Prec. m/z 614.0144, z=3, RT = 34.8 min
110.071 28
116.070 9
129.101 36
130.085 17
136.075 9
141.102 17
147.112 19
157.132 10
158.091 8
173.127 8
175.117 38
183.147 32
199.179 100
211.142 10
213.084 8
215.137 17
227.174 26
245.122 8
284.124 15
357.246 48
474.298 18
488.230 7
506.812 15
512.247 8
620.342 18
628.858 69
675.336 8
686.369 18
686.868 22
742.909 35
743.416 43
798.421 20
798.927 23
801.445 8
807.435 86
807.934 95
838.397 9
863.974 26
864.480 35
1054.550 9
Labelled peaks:
175.117: y1
474.298: y4
801.445: y7
628.858: y10^2
686.369: y11^2
742.909: y12^2
807.435: y13^2
863.974: y14^2
227.174: b2
158.091: y1-17
245.122: y2-17
620.342: y10-17^2
798.421: y13-18^2
798.927: y13-17^2
199.179: a2
686.868: y11^2 iso1
743.416: y12^2 iso1
807.934: y13^2 iso1
864.480: y14^2 iso1
Ranked matches: {"IIELDK[Carbamidomethyl]NRNNVVLSR": "more likely than not, 70%"}

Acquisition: Biological source: Streptomyces coelicolor A3(2). The sample: strain: A3(2); material: 70S ribosome fraction; genotype: wblC deletion mutant; treatment: tetracycline; dose: 0.25 µg/ml; time: 2 h. For digestion, trypsin was used. Instrument used: Q Exactive. Fragmentation used: HCD.